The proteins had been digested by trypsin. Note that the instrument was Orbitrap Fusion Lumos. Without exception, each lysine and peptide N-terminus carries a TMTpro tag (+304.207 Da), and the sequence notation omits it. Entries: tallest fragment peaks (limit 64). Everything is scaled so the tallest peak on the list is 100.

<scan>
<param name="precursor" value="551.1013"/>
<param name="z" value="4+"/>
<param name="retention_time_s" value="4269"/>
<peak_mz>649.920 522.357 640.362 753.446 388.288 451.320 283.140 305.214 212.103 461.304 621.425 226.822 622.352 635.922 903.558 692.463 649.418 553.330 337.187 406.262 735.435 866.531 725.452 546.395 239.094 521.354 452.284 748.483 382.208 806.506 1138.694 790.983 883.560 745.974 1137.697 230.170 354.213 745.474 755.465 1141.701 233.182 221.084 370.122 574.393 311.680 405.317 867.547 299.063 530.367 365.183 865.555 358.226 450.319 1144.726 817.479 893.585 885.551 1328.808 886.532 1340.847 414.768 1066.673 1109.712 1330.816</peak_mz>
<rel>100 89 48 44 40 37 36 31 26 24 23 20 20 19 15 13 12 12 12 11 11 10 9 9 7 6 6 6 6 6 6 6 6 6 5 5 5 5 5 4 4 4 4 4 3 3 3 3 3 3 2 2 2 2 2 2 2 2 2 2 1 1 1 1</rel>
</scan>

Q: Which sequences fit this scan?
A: TFSIIKPNAVAK
Chance of being right: 99%
Not ruled out: nothing close

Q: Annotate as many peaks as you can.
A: 212.103 (int. PN), 283.140 (int. PNA), 305.214 (tag ion), 382.208 (int. PNAV), 406.262 (b1), 451.320 (y1), 452.284 (y6(2+)), 522.357 (y2), 546.395 (int. IK), 553.330 (b2), 621.425 (y3), 622.352 (b3-H2O), 640.362 (b3), 649.920 (b6(2+)), 692.463 (y4), 725.452 (a4), 735.435 (b4-H2O), 753.446 (b4), 755.465 (b8(2+)), 790.983 (b9(2+)), 806.506 (y5), 866.531 (b5), 886.532 (y6-NH3), 903.558 (y6)

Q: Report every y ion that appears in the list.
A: y1, y2, y3, y4, y5 and y6.